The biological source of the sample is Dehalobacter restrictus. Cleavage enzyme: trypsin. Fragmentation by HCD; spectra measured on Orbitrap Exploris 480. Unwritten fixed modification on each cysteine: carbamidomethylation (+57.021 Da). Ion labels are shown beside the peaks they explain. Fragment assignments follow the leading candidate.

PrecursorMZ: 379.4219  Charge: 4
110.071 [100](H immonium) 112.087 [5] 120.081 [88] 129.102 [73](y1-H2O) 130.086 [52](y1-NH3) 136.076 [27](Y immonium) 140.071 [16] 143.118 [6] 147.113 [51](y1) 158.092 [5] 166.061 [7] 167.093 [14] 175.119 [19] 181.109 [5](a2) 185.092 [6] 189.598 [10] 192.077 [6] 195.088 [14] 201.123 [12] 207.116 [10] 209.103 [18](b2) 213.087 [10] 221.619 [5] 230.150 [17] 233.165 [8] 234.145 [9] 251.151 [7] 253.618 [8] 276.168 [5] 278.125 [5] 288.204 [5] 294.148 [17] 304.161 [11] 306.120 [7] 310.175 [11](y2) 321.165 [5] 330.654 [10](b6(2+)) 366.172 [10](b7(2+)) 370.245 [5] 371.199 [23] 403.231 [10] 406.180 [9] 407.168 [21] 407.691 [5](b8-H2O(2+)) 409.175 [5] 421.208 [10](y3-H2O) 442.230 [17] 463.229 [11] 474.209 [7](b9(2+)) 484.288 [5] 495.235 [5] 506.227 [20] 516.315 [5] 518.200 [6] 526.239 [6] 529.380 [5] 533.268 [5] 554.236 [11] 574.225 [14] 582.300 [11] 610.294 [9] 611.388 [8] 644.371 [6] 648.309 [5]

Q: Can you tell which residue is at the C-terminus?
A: Lysine, K.

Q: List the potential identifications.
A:
  AHAWHGATDEEYK (99%)

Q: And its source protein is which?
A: Adenosylhomocysteinase (ahcY, A0A857DIM0), residues 97 to 109.

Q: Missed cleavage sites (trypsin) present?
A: No missed sites.

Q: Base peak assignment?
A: Ion H immonium is the peak at m/z 110.071: the immonium ion of histidine.

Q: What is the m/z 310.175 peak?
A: What appears at m/z 310.175 is y2, namely the last 2 residues (YK), charge 1+.